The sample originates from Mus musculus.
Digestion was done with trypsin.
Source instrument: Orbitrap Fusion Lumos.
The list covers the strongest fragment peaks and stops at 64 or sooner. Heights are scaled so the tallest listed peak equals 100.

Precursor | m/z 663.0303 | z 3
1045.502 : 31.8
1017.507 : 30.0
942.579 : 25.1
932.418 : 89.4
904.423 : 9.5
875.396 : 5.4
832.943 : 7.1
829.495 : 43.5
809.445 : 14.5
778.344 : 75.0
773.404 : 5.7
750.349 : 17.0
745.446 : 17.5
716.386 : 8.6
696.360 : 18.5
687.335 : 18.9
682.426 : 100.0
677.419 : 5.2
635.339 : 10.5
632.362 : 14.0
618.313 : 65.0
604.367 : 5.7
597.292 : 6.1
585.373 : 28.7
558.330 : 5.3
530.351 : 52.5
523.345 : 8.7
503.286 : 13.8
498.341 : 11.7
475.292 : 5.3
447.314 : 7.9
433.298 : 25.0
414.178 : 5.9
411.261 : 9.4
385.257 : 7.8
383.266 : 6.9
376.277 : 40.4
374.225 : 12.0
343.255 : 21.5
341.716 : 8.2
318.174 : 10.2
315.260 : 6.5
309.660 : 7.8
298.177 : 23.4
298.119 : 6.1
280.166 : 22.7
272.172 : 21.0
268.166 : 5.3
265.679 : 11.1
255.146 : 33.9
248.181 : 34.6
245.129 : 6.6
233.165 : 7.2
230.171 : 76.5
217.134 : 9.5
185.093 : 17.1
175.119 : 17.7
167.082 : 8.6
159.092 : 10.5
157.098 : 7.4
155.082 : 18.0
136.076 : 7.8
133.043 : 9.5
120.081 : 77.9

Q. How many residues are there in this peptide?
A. Length: 15 residues.

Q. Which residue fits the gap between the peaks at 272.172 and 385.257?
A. The spacing comes out at 113.085. That corresponds to leucine or isoleucine (L/I), residue mass 113.084.

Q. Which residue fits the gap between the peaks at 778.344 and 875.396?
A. The gap amounts to 97.052; the matching residue is proline (P) at residue mass 97.053.

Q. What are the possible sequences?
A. [TMT6plex]-LC[Carbamidomethyl]DC[Carbamidomethyl]PGLIFPSLLPR
Reliability: firm, 99%

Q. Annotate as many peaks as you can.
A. 120.081 -> F immonium, 133.043 -> C(cam) immonium, 155.082 -> int PG, 157.098 -> int PS-CO, 167.082 -> int PS-H2O, 175.119 -> y1, 185.093 -> int PS, 217.134 -> int FP-CO, 230.171 -> tag ion, 245.129 -> int FP, 255.146 -> y2-NH3, 268.166 -> int PGL, 272.172 -> y2, 280.166 -> int PSL-H2O, 298.177 -> int PSL, 315.260 -> a1, 341.716 -> y6++, 343.255 -> b1, 385.257 -> y3, 411.261 -> int PSLL, 475.292 -> a2, 498.341 -> y4, 503.286 -> b2, 585.373 -> y5, 618.313 -> b3, 682.426 -> y6, 750.349 -> a4, 778.344 -> b4, 829.495 -> y7, 875.396 -> b5, 904.423 -> a6, 932.418 -> b6, 942.579 -> y8, 1017.507 -> a7, 1045.502 -> b7

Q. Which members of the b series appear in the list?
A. b1, b2, b3, b4, b5, b6 and b7.

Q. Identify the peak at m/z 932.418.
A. It is b6 at m/z 932.418: the first 6 residues (LCDCPG), charge 1+.

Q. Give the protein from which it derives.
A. Guanine nucleotide-binding protein-like 1 (Gnl1, P36916), residues 409 to 423.

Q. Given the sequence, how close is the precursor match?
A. Against the calculated m/z of 663.0284, the error is +2.9 ppm.